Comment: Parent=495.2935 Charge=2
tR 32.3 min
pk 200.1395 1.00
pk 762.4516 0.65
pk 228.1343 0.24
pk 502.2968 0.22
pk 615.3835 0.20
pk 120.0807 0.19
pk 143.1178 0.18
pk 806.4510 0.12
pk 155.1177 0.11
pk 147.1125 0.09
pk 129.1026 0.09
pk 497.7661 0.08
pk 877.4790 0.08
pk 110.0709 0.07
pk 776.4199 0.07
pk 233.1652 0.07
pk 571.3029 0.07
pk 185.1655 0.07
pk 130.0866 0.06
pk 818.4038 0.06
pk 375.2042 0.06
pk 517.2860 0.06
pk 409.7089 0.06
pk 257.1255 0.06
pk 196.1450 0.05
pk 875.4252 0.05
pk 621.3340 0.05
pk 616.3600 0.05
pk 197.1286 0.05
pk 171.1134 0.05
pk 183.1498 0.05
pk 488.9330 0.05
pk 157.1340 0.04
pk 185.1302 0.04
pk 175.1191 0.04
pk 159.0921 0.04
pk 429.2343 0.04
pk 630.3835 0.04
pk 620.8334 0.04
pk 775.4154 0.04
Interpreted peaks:
147.11,y1 +K
502.30,y5
615.38,y6 +I
762.45,y7 +F
228.13,b2 +[+57.0215]-GI
375.20,b3 +F
129.10,y1-H2O
130.09,y1-NH3
200.14,a2
143.12,internal IG-CO
171.11,internal IG
257.13,internal GAQ
120.08,imm. F
Match: [+57.0215]-GIFIGAQVK
Reliability: 65%
Observed mass: 988.572 Da

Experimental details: This sample is of Scophthalmus maximus origin. Recorded for this sample: material: liver lipid droplets; time: 48 hours post-injection; treatment: PBS injection (control). Enzyme used for proteolysis: trypsin. Acquisition: HCD on Q Exactive HF.